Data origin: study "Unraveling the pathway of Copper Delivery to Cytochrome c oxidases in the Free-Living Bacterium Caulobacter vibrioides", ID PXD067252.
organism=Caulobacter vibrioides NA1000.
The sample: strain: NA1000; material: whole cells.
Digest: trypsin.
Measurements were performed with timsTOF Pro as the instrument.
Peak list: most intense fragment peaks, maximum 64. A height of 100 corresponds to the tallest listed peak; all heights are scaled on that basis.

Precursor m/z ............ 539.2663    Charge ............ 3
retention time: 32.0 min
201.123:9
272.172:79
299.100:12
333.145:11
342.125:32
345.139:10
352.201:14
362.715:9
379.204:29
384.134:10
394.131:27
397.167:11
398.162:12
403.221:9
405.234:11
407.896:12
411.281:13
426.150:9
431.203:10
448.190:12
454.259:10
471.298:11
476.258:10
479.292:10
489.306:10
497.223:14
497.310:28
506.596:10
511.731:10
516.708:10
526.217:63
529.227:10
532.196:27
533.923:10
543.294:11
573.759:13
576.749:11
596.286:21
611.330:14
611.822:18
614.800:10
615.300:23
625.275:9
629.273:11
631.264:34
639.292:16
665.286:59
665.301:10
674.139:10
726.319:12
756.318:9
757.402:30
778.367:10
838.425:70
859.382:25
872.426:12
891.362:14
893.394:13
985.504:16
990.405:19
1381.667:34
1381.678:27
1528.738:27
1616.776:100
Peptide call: SFC(+57.02)HVIDMHQLTK
Match confidence: probable
Chemical formula: C70H110N20O20S2 | Share of listed intensity explained: 24% | Bond coverage: 9 of 12 | Protein: Uncharacterized protein (CCNA_03724, A0A0H3CFR8) | Position in protein: 141-153 | Stretches of unproven order: Q10-K13
Labelled peaks: 489.31 -> y(4); 757.40 -> y(6); 379.20 -> y(6)^2; 872.43 -> y(7); 985.50 -> y(8); 611.33 -> y(10)^2; 1381.67 -> y(11); 1528.74 -> y(12); 532.20 -> b(4); 631.26 -> b(5); 859.38 -> b(7); 990.41 -> b(8); 384.13 -> internal-DMH; 397.17 -> internal-C(+57.02)HV